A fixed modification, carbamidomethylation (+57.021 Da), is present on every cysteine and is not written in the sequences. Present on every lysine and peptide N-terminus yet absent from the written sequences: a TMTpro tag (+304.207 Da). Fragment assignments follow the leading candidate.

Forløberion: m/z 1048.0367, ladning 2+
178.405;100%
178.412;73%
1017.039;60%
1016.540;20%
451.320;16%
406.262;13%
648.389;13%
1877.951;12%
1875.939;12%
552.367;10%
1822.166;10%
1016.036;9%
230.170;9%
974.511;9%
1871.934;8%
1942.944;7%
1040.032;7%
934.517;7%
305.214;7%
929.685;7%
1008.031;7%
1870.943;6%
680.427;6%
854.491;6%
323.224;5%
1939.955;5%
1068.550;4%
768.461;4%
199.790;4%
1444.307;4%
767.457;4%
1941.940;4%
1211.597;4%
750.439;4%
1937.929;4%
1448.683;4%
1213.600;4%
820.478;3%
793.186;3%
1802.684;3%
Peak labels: 451.320 y1, 552.367 y2, 680.427 y3, 767.457 y4, 854.491 y5, 406.262 b1, 648.389 b3, 820.478 b5, 934.517 b6, 750.439 y4-NH3, 1211.597 y8-CH4SO, 1016.036 precursor-CH4SO 2+, 305.214 cleaved tag, 1016.540 precursor-CH4SO 2+ isotope
Proposed peptides:
* TLETANCM[Oxidation]SSQTK	99%
Modified residues: oxidation on M8
Chemical formula: C73[13C]14H149N19[15N]4O31S2
Monoisotopic mass: 2094.0582 Da
Matched intensity: 24%
Bond coverage: 9 of 12
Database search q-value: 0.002
Source protein: Carnitine O-palmitoyltransferase 1, liver isoform (CPT1A, P50416)
Residues: 90-102
Order not fixed by the main ion series: L2-E3, T4-A5, C7-M8

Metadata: Taxonomy: Homo sapiens. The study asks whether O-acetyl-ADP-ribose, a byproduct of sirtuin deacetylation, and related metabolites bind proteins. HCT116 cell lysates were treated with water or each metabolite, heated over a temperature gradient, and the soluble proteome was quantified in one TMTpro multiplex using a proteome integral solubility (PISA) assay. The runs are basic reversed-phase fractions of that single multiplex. The protease used was trypsin. Instrument and fragmentation method: Orbitrap Fusion Lumos, HCD.